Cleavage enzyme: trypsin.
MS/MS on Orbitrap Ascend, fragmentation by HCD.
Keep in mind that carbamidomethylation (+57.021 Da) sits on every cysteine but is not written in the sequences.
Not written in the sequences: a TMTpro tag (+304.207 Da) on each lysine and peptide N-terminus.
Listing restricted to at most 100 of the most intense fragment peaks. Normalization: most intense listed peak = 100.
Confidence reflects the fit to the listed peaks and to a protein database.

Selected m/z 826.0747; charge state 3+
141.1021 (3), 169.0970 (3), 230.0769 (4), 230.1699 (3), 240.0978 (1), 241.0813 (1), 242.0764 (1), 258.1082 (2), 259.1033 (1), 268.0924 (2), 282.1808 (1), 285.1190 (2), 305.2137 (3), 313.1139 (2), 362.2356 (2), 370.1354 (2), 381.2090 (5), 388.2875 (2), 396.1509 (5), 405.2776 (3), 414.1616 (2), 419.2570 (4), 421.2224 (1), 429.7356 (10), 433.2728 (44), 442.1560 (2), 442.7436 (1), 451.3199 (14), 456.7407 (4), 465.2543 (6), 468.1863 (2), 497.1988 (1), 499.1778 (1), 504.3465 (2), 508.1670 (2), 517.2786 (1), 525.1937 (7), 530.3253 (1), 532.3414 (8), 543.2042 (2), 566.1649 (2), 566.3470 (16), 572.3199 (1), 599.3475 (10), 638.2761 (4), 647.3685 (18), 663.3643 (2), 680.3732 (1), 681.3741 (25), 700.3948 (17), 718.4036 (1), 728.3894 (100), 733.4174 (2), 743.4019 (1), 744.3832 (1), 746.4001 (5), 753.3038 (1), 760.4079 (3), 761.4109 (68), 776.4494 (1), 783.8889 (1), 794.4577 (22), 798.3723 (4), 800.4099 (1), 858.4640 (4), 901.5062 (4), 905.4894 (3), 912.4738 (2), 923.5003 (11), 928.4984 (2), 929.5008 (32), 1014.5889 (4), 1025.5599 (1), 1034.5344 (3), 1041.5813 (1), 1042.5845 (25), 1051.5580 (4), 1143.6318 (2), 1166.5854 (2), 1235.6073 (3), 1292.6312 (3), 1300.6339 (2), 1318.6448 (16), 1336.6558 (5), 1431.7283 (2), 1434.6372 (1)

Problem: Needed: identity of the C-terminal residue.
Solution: Residue: lysine (K).

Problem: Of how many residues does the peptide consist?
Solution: Length: 17 residues.

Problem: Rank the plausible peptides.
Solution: GGIDNPAITS[Phospho]DQELDDK
Probability: 0.99
Alternative assignments: none

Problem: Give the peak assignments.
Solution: 141.10 = int. PA-CO; 169.10 = int. PA; 230.08 = int. DN; 240.10 = int. QE-H2O; 258.11 = int. QE; 282.18 = int. PAI; 305.21 = tag ion; 362.24 = b1; 419.26 = b2; 451.32 = y1; 504.35 = a3; 517.28 = y6-H2O++; 532.34 = b3; 566.35 = y2; 647.37 = b4; 663.36 = y3-H2O; 681.37 = y3; 733.42 = a5; 743.40 = b5-H2O; 744.38 = b5-NH3; 761.41 = b5; 776.45 = y4-H2O; 794.46 = y4; 858.46 = b6; 901.51 = a7; 905.49 = y5-H2O; 912.47 = b7-NH3; 923.50 = y5; 929.50 = b7; 1014.59 = a8; 1025.56 = b8-NH3; 1034.53 = y6-NH3; 1042.58 = b8; 1051.56 = y6; 1143.63 = b9; 1166.59 = y7; 1235.61 = y8-H3PO4; 1292.63 = b10-H2O; 1336.66 = y9-H3PO4; 1434.64 = y9

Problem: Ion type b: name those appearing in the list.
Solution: b1, b2, b3, b4, b5, b6, b7, b8 and b9.

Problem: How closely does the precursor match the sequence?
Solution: That is an error of -0.2 ppm, since the calculated m/z is 826.0749.

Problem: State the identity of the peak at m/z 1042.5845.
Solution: You are looking at b8 at m/z 1042.5845, which corresponds to the first 8 residues (GGIDNPAI), charge 1+.